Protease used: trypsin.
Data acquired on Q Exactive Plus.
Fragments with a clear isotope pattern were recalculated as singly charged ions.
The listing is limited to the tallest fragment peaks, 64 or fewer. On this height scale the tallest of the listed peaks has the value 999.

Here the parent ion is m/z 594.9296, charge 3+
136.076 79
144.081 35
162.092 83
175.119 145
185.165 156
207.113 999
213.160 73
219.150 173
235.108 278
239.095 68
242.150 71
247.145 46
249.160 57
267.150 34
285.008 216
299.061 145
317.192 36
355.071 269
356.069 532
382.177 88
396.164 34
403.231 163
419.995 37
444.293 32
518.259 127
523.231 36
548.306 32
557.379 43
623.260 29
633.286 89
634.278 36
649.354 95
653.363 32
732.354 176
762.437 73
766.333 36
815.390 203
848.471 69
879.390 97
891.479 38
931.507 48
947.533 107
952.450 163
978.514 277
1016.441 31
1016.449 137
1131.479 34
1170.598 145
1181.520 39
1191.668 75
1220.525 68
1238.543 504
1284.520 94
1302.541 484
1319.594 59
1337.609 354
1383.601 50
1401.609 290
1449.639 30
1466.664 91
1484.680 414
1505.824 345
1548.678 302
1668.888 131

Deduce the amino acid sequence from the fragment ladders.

The 3+ precursor ion, m/z 594.9296, has neutral mass 1781.767 Da.

From a start of water plus a proton (19.018), the y ions read from the C-terminal end:
y1 175.119: +156.101 = R
y3 403.231: +228.112 = maybe D + L/I, or E + V, or M + P; order not shown
y4 518.259: +115.028 = D
y5 633.286: +115.027 = D
y6 732.354: +99.068 = V
y7 879.390: +147.036 = M(+15.99)
y8 1016.449: +137.059 = H
y9 1131.479: +115.030 = D
y11 1302.541: +171.062 = maybe G + N; order not shown
y12 1401.609: +99.068 = V
y13 1548.678: +147.069 = F
From: last y ion; to: whole peptide (MH+); difference: 234.10 = maybe A + Y, or F + S, or H + P; order not shown

b-ion series, N-terminus onward, starting at 1.007 (a proton):
b2 235.108: +234.101 = maybe A + Y, or F + S, or H + P; order not shown
b3 382.177: +147.069 = F

Combined: [234.101 Da]FV[171.062 Da]DHM[Oxidation]VDD[228.112 Da]R. These steps give only the mass of each gap.

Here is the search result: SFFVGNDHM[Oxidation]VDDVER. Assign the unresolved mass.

- SF: calculated 234.100, observed 234.101
- GN: calculated 171.064, observed 171.062
- VE: calculated 228.111, observed 228.112
The peptide's calculated mass is 1781.768 Da.

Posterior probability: 99%
Annotated peaks:
* 175.119 = y1
* 403.231 = y3
* 518.259 = y4
* 633.286 = y5
* 732.354 = y6
* 879.390 = y7
* 1016.449 = y8
* 1131.479 = y9
* 623.260 = y10 2+
* 1302.541 = y11
* 1401.609 = y12
* 1548.678 = y13
* 235.108 = b2
* 382.177 = b3
* 815.390 = y7-CH4SO
* 952.450 = y8-CH4SO
* 1181.520 = y10-CH4SO
* 1238.543 = y11-CH4SO
* 1284.520 = y11-H2O
* 1337.609 = y12-CH4SO
* 1383.601 = y12-H2O
* 1484.680 = y13-CH4SO
* 766.333 = y13-NH3 2+
* 207.113 = a2
* 634.278 = y5 M+1